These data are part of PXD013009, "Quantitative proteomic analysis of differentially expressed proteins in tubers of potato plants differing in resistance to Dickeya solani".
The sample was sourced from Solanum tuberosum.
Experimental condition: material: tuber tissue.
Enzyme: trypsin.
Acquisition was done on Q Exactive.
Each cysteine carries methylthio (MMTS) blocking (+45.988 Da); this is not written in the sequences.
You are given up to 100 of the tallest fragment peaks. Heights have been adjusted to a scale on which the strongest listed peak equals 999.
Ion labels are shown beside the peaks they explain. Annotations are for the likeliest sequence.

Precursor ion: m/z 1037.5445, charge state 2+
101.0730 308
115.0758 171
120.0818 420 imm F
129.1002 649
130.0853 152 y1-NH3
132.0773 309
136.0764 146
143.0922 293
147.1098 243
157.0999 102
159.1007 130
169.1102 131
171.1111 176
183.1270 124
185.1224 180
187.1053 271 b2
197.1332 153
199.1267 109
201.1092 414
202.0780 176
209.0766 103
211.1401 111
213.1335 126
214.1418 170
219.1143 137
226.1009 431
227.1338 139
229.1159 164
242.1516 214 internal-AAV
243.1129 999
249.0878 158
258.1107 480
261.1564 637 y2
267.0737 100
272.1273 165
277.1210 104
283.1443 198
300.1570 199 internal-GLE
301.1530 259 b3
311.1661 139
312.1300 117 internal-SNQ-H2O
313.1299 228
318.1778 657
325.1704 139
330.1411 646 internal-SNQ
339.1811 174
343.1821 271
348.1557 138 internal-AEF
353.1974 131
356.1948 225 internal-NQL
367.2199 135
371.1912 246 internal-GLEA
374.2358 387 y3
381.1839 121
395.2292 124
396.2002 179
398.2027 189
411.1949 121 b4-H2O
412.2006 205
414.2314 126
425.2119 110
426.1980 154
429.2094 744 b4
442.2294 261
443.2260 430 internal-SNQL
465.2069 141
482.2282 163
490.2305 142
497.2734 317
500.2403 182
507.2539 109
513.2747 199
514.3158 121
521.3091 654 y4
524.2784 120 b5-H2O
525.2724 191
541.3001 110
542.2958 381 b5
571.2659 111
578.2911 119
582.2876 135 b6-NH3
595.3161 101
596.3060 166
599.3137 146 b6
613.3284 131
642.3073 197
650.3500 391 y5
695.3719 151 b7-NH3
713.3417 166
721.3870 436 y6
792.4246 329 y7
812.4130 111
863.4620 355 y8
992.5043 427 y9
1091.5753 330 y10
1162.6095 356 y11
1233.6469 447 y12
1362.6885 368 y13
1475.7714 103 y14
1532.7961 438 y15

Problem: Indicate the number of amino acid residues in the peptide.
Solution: It contains 20 residues.

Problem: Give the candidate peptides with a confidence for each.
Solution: VSNQLGLEAAVEAAAEFLNK - 99%